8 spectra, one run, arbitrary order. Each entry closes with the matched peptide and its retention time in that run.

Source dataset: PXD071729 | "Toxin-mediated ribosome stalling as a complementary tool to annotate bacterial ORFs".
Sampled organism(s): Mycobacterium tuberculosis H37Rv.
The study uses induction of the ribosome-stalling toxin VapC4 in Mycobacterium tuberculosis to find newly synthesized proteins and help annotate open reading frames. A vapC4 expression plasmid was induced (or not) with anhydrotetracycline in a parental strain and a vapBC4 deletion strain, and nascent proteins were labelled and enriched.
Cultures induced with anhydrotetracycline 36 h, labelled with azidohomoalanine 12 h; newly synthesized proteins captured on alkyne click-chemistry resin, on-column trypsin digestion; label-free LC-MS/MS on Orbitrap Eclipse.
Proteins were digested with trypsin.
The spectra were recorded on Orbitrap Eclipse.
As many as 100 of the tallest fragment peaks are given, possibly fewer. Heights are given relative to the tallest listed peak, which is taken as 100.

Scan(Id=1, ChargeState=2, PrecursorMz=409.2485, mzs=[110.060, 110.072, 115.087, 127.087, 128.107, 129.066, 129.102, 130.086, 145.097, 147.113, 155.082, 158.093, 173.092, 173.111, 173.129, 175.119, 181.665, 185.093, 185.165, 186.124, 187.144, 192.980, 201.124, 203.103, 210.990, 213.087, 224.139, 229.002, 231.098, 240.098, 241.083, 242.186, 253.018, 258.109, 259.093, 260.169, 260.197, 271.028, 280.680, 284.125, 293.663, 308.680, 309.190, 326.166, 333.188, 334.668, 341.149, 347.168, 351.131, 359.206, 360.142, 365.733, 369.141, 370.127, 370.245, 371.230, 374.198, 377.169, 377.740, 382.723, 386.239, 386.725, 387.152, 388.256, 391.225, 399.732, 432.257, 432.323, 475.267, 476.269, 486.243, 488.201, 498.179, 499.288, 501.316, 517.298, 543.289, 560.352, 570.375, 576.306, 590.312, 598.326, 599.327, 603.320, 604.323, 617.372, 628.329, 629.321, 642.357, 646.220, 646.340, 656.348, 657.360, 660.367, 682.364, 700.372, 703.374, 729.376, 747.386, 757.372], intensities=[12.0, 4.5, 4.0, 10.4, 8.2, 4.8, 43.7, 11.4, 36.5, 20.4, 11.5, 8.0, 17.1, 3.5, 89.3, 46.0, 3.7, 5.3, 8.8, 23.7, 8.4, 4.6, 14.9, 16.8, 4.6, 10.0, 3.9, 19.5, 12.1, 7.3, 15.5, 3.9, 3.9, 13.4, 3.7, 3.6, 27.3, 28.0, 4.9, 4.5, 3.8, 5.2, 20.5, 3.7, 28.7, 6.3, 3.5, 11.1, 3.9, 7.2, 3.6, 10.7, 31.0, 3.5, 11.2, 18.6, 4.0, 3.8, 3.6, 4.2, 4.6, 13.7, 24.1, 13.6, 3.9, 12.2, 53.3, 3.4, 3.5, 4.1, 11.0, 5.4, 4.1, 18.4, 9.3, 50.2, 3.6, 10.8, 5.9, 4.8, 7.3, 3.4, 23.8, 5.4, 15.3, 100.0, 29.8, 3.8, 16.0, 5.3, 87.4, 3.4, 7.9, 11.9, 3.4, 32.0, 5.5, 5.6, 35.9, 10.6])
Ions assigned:
175.119,y1
333.188,y3
432.257,y4
560.352,y5
280.680,y5^2
617.372,y6
309.190,y6^2
365.733,y7^2
201.124,b2
386.239,b4
158.093,y1-NH3
173.129,a2
Possible peptides:
  SLGKVGTR	firm
Another precursor seems to contribute: ATEEQLK (2+, m/z 409.72): y1 147.113, b2 173.092, y2 260.197, y3 388.256, y4 517.298, y5 646.340, y6 747.386
tR = 22.7 min

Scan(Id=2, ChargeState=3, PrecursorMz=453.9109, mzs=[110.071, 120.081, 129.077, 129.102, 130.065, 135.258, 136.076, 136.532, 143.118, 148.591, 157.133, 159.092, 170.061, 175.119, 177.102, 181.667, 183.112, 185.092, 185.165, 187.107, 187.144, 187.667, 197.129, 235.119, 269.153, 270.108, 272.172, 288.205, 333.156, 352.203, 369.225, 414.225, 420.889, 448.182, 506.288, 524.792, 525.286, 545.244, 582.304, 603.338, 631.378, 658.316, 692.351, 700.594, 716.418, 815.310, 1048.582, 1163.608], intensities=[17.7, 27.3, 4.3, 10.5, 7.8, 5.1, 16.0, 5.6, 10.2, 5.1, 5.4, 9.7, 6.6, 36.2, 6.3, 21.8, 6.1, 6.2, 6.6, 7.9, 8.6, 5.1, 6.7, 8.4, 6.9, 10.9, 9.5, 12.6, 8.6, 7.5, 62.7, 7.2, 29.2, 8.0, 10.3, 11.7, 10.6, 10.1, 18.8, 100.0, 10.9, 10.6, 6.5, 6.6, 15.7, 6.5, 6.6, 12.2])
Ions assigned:
175.119,y1
272.172,y2
369.225,y3
506.288,y4
603.338,y5
716.418,y6
1048.582,y9
524.792,y9^2
1163.608,y10
582.304,y10^2
420.889,y11^3
197.129,b2
352.203,y3-NH3
414.225,y7-NH3^2
235.119,internal-PH
270.108,internal-PDG
333.156,internal-GFQ
448.182,internal-DGFQ
110.071,imm. H
120.081,imm. F
Possible peptides:
  VPDGFQLPHPPR	firm
tR = 74.4 min

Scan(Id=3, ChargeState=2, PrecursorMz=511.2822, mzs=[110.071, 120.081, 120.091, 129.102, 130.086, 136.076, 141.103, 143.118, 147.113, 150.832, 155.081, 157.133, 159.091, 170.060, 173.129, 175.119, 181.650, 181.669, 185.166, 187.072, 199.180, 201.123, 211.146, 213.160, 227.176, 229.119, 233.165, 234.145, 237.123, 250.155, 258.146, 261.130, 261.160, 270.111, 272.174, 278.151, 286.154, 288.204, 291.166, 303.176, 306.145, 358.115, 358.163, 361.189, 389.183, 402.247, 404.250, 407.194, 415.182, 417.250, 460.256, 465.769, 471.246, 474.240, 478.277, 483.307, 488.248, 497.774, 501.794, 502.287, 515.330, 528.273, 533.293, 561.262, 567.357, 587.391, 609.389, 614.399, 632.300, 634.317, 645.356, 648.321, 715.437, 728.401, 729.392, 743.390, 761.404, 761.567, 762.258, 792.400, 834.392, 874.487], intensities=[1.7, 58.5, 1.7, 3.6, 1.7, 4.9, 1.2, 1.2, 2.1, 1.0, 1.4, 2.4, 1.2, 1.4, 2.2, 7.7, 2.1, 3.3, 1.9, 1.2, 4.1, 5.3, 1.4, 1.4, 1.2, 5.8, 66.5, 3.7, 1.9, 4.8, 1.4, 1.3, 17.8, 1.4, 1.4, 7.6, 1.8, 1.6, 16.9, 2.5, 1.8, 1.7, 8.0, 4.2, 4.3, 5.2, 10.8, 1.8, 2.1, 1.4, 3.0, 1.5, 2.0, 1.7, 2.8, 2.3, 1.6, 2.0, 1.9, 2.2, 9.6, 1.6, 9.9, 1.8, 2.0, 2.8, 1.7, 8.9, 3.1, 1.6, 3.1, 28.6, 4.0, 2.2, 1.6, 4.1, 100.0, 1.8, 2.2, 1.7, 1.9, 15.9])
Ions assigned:
147.113,y1
234.145,y2
291.166,y3
404.250,y4
533.293,y5
648.321,y6
761.404,y7
874.487,y8
261.160,b2
129.102,y1-H2O
130.086,y1-NH3
258.146,y5-H2O^2
743.390,y7-H2O
233.165,a2
199.180,internal-LL-CO
201.123,internal-LD-CO
227.176,internal-LL
229.119,internal-LD
358.163,internal-LDE
415.182,internal-DELG
471.246,internal-LLDE
120.081,imm. F
Possible peptides:
  FLLDELGSK	firm
tR = 87.5 min

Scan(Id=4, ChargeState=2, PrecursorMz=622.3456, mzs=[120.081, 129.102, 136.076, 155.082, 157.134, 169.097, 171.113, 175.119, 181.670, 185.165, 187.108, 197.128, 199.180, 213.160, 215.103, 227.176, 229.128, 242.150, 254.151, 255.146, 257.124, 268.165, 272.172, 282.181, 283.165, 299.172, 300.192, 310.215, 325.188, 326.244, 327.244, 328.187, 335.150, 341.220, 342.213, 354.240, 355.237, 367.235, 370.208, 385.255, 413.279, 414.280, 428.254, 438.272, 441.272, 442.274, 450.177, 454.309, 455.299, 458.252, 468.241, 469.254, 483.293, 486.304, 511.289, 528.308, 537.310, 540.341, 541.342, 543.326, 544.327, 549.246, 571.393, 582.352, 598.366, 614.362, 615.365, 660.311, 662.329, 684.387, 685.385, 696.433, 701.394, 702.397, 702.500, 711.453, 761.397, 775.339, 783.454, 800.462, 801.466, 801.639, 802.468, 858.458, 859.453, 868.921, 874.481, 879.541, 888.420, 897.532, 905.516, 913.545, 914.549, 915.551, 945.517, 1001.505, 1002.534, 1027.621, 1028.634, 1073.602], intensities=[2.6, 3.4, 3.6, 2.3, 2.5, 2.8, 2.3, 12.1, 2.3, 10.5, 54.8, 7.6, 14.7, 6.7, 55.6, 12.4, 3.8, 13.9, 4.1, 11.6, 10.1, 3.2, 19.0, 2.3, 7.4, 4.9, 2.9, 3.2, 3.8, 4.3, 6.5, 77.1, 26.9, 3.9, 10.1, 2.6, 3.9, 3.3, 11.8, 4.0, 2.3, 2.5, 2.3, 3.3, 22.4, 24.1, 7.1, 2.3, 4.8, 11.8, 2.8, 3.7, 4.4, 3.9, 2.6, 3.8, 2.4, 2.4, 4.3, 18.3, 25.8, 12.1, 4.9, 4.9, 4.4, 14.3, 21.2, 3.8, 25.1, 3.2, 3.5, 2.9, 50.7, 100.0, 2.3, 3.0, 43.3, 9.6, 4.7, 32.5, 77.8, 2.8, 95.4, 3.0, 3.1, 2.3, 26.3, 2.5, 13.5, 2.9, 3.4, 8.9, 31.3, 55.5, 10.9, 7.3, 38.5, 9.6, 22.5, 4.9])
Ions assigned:
175.119,y1
335.150,y2
450.177,y3
549.246,y4
662.329,y5
761.397,y6
874.481,y7
945.517,y8
1002.534,y9
242.150,b3
299.172,b4
370.208,b5
483.293,b6
342.213,a5
455.299,a6
Possible peptides:
  GAIGAIVLVDC[Carbamidomethyl]R	firm
Another precursor seems to contribute: DVLLVSAGTIPR (2+, m/z 620.87): b2 215.103, y2 272.172, b3 328.187, y3 385.255, b4 441.272, y4 486.304, b5 540.341, y5 543.326, y6 614.362, y7 701.394, y8 800.462, y9 913.545
tR = 86.8 min

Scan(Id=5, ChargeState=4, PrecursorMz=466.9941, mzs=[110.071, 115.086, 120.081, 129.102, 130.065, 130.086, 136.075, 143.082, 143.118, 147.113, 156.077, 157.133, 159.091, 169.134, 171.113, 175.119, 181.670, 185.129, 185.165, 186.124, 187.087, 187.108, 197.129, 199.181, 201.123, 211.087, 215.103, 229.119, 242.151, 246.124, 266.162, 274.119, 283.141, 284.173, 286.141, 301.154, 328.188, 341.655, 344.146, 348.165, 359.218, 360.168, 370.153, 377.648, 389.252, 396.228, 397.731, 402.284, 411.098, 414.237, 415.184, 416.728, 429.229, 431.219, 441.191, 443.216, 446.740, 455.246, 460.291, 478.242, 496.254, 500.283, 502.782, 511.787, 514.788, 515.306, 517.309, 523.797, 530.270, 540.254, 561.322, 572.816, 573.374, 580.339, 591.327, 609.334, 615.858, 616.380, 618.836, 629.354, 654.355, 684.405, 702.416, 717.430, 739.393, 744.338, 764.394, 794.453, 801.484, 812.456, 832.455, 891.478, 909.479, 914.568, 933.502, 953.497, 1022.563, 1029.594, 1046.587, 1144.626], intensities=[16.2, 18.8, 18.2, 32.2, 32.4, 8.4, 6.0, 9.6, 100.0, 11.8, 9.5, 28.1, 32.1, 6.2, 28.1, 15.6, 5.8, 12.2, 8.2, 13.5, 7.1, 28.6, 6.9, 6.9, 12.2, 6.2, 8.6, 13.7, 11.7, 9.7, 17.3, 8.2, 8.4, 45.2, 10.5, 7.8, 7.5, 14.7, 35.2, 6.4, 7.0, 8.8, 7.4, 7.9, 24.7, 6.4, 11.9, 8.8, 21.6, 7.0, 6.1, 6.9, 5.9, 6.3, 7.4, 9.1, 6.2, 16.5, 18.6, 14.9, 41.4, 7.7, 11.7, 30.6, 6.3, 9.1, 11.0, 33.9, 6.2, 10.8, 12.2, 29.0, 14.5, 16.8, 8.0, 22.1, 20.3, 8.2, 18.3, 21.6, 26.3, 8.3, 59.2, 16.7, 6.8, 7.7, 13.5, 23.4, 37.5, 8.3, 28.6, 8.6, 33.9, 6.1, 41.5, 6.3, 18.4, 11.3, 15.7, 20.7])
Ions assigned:
147.113,y1
284.173,y2
496.254,y4
609.334,y5
794.453,y7
397.731,y7^2
909.479,y8
455.246,y8^2
1022.563,y9
511.787,y9^2
561.322,y10^2
618.836,y11^2
654.355,y12^2
171.113,b2
744.338,b8
129.102,y1-H2O
130.086,y1-NH3
266.162,y2-H2O
478.242,y4-H2O
591.327,y5-H2O
891.478,y8-H2O
502.782,y9-H2O^2
540.254,b6-H2O
143.118,a2
286.141,internal-ADV
301.154,internal-DGK
328.188,internal-DVL
414.237,internal-LDGK
443.216,internal-DVLD
110.071,imm. H
159.091,imm. W
Possible peptides:
  AVGGSWADVLDGKLPDHK	firm
Another precursor seems to contribute: AAIDDLVELAGGKK (3+, m/z 467.26): b2 143.082, y4 389.252, y5 460.291, y6 573.374, y7 702.416, y8 801.484, y9 914.568, y10 1029.594, y11 1144.626
tR = 89.6 min

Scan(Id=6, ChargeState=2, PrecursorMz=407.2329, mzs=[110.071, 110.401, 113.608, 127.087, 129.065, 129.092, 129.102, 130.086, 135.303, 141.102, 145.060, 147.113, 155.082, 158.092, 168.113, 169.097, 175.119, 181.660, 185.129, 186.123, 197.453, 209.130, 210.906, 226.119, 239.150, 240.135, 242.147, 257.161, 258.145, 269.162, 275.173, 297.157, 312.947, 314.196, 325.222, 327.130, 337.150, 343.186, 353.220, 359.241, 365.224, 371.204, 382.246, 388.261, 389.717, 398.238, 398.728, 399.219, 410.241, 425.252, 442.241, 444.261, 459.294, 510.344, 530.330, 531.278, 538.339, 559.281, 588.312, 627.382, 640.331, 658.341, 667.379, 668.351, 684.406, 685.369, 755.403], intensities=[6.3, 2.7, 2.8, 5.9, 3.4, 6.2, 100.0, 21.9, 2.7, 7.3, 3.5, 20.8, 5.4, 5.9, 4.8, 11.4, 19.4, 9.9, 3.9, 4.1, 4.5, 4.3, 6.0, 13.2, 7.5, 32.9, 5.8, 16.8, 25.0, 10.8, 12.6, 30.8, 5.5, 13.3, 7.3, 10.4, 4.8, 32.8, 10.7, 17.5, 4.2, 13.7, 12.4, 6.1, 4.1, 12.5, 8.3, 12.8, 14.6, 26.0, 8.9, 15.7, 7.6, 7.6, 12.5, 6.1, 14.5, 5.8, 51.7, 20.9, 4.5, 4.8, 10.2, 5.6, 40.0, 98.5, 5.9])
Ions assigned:
175.119,y1
359.241,y3
588.312,y6
685.369,y7
343.186,y7^2
158.092,y1-NH3
209.130,b2-NH3
327.130,internal-PGGD
Possible peptides:
  KPGGDLAR	good
Another precursor seems to contribute: KGPAAIQK (2+, m/z 406.75): y1 147.113, b2 186.123, y2 275.173, b5 425.252, y4 459.294, y5 530.330, b6 538.339, y6 627.382, y7 684.406
tR = 19.3 min

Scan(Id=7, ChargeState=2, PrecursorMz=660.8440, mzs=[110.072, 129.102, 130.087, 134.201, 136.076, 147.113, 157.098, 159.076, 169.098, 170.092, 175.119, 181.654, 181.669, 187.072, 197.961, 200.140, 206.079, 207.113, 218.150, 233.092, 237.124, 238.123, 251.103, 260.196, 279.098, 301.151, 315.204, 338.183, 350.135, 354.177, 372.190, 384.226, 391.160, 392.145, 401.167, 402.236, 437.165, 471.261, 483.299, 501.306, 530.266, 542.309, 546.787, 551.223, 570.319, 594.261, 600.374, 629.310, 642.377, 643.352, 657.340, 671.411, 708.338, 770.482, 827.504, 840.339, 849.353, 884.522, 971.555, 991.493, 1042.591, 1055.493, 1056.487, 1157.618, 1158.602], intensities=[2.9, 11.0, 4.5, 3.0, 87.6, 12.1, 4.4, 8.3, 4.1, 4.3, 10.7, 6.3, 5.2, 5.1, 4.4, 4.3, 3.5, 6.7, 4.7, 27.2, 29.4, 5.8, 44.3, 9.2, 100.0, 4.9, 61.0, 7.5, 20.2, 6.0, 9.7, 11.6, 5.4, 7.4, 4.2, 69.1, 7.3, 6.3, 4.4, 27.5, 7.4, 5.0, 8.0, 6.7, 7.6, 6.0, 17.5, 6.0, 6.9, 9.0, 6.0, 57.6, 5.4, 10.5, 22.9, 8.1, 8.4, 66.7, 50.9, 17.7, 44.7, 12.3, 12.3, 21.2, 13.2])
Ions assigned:
147.113,y1
218.150,y2
315.204,y3
402.236,y4
501.306,y5
600.374,y6
671.411,y7
770.482,y8
827.504,y9
884.522,y10
971.555,y11
1042.591,y12
1157.618,y13
279.098,b2
350.135,b3
437.165,b4
129.102,y1-H2O
130.087,y1-NH3
200.140,y2-H2O
384.226,y4-H2O
483.299,y5-H2O
251.103,a2
157.098,internal-GV
159.076,internal-AS
169.098,internal-PA
187.072,internal-DA
301.151,internal-SGGV
136.076,imm. Y
Possible peptides:
  YDASGGVAVVSPAK	firm
tR = 52.4 min

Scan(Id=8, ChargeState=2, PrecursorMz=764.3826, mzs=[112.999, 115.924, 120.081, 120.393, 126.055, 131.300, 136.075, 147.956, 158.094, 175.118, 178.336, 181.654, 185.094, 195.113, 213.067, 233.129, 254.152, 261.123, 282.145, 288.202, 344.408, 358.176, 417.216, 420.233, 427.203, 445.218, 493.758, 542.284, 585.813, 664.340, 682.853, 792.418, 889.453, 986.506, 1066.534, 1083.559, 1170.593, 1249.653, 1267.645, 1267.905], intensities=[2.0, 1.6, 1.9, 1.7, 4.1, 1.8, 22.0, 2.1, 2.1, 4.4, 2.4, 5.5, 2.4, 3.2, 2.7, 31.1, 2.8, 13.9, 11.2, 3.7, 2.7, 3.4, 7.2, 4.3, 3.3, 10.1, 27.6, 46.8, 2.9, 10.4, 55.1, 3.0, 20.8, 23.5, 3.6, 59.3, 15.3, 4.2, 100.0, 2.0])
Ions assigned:
175.118,y1
664.340,y5
889.453,y7
986.506,y8
493.758,y8^2
1083.559,y9
542.284,y9^2
1170.593,y10
1267.645,y11
682.853,y12^2
261.123,b2
358.176,b3
158.094,y1-NH3
1066.534,y9-NH3
427.203,b4-H2O
233.129,a2
185.094,internal-PS
195.113,internal-PP
282.145,internal-PPS
136.075,imm. Y
Possible peptides:
  YPPSPPPQPTQYR	firm
tR = 51.9 min